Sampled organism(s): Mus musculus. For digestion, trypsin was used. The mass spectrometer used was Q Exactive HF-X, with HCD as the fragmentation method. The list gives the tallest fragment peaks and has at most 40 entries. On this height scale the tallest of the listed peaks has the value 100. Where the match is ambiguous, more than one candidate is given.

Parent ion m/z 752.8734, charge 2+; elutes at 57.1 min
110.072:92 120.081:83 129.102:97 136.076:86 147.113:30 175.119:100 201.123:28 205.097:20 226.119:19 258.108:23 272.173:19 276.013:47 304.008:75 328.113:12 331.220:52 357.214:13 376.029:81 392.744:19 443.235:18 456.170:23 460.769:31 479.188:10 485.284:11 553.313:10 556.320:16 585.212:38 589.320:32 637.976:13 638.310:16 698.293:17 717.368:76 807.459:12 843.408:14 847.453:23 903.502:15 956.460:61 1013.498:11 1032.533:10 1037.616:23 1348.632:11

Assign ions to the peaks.
136.076  imm. Y
175.119  y1
328.113  b3
331.220  y2
443.235  y3-NH3
456.170  b4
460.769  y7++
556.320  y4-NH3
585.212  b5
589.320  y9++
698.293  b6
903.502  y7-NH3
1032.533  y8-NH3

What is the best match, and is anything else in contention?
(pyro)-QSEQELAYLERR
ID confidence: very strong

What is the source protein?
RNA binding motif protein 6 (Rbm6, S4R1W5), residues 987 to 998.

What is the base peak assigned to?
The identity of the m/z 175.119 peak is y1: the last residue (R), charge 1+.